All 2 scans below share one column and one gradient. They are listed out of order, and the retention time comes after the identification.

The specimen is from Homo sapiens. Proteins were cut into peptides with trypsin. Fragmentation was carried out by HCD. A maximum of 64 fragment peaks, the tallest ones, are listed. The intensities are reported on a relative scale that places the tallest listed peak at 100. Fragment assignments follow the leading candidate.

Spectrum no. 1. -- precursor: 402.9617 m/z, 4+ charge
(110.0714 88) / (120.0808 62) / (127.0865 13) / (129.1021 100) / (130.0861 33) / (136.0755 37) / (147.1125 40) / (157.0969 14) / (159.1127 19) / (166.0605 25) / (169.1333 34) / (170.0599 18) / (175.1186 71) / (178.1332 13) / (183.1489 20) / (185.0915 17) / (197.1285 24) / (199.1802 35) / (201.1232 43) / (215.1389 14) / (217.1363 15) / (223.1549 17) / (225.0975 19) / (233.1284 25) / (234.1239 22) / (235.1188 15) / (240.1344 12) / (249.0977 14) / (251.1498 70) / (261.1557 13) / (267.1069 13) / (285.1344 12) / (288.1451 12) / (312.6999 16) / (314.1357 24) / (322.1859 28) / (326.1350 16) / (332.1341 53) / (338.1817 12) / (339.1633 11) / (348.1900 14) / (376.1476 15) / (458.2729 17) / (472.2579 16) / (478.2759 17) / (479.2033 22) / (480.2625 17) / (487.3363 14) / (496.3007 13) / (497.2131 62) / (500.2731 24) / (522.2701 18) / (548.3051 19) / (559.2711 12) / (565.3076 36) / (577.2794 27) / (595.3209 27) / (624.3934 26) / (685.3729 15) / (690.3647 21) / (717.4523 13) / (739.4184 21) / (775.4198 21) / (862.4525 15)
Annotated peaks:
y1 +K	147.1125
y4 +ARI	487.3363
y5 +H	624.3934
y5(2+)	312.6999
y6 +D	739.4184
y8(2+) +PY	500.2731
b2 +HP	235.1188
b4 +DF	497.2131
y1-H2O	129.1021
y1-NH3	130.0861
y9-NH3(2+)	548.3051
b3-H2O	332.1341
b4-H2O	479.2033
internal PYD	376.1476
immonium H	110.0714
immonium F	120.0808
immonium Y	136.0755
Leading candidate: HPDFLPYDHARIK
Confidence in the match: secure, 99%
Elution time: 31.4 minutes

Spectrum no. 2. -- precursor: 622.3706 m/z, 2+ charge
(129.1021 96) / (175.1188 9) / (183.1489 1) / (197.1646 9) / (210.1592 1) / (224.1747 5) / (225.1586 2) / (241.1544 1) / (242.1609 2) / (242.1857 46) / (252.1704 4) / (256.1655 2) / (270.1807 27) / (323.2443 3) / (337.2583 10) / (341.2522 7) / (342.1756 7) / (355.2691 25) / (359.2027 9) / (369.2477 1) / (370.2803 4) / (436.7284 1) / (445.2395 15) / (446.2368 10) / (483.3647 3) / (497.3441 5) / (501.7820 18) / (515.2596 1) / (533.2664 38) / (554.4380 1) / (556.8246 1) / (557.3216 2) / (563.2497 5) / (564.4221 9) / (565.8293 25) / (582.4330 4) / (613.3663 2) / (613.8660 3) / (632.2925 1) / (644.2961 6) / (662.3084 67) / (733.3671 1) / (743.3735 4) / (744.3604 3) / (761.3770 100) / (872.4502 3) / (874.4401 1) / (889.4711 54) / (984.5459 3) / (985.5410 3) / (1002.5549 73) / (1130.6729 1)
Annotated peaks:
y1 +R	175.1188
y3 +PS	359.2027
y4 +S	446.2368
y5 +S	533.2664
y6 +E	662.3084
y7 +V	761.3770
y8 +K	889.4711
y8(2+)	445.2395
y9 +L	1002.5549
y9(2+)	501.7820
y10(2+) +K	565.8293
b2 +IK	242.1857
b3 +L	355.2691
b4 +K	483.3647
b5 +V	582.4330
y3-NH3	342.1756
y5-H2O	515.2596
y6-H2O	644.2961
y7-H2O	743.3735
y8-NH3	872.4502
y8-NH3(2+)	436.7284
y9-H2O	984.5459
y10-H2O(2+)	556.8246
b2-H2O	224.1747
b2-NH3	225.1586
b3-H2O	337.2583
b5-H2O	564.4221
a5	554.4380
p-H2O(2+)	613.3663
internal LKV	341.2522
internal KLK	370.2803
y9-H2O 13C	985.5410
Leading candidate: IKLKVESSPSR
Confidence in the match: secure, 99%
Elution time: 24.2 minutes